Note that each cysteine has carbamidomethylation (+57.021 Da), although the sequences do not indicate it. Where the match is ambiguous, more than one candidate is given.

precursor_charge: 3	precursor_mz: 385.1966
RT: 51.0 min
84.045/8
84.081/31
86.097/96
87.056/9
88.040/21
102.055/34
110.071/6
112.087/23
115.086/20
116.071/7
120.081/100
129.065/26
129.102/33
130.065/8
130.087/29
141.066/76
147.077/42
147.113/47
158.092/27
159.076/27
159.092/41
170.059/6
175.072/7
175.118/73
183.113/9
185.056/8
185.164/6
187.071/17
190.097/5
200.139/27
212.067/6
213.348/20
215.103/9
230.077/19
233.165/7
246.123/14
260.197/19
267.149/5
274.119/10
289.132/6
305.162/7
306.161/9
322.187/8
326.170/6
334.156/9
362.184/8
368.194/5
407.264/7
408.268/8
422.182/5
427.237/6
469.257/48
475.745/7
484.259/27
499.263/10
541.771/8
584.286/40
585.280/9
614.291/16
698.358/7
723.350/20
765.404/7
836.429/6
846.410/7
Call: ADNIRDFFR, 99%
Calculated mass: 1152.5676 Da | Explained intensity: 47% | Cleavages seen: 7 of 8 | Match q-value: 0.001 | Stretches of unproven order: I4-R5
Fragment ions: 120.08 -> F immonium | 86.10 -> L/I immonium | 175.12 -> y1 | 469.26 -> y3 | 584.29 -> y4 | 484.26 -> y7++ | 159.08 -> a2 | 158.09 -> y1-NH3 | 112.09 -> R-NH3 immonium | 88.04 -> D immonium | 723.35 -> y5-NH3 | 230.08 -> internal DN | 187.07 -> b2 | 499.26 -> internal DNIR | 87.06 -> N immonium | 322.19 -> y2 | 541.77 -> y8++ | 362.18 -> y5-NH3++ | 305.16 -> y2-NH3 | 475.75 -> y7-NH3++ | 427.24 -> y6++

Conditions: Sample origin: Hyphomicrobium sp. MC8b. Cell pellets lysed in LDS buffer with bead beating; short SDS-PAGE, single gel band in-gel trypsin digestion; nanoLC C18 90-min gradient on Q Exactive HF, Top20 data-dependent HCD, label-free quantification. Experimental condition: strain: MC8b; material: cells; medium: mineral minimal medium; time: exponential phase; genome: PRJEB40967. For digestion, trypsin was used. Acquired on Q Exactive HF.